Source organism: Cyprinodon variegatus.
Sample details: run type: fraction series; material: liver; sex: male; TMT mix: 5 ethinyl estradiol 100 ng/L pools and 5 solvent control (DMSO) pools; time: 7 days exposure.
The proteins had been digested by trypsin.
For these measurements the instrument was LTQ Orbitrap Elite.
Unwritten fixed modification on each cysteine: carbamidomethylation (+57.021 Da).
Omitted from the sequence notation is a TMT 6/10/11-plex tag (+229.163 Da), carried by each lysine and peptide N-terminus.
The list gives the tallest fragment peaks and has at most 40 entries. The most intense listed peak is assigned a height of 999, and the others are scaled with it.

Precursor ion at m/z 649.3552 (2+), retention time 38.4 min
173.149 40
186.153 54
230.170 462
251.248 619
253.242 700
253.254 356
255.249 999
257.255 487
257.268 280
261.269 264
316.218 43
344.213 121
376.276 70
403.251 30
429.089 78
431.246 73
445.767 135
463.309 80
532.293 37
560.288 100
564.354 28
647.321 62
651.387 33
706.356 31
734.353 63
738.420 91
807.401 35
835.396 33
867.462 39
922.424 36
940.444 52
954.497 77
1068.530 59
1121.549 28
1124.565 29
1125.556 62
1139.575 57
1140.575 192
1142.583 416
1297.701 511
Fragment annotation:
y(1): 376.276
y(2): 463.309
y(3): 564.354
y(4): 651.387
y(5): 738.420
y(6): 867.462
y(7): 954.497
b(1): 344.213
b(2): 431.246
b(3): 560.288
b(4): 647.321
b(5): 734.353
b(6): 835.396
b(7): 922.424
a(1): 316.218
a(2): 403.251
a(3): 532.293
a(5): 706.356
a(6): 807.401
parent: 1297.701
tag ion: 230.170
Peptide matches: {"NSESSTSK": "good"}
Theoretical neutral mass: 1296.6927 Da; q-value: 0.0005; Protein: Y-box binding protein 2 (A0A3Q2DPP5); Residues: 263-270; Taxon: Cyprinodon variegatus; Measured neutral mass: 1296.696 Da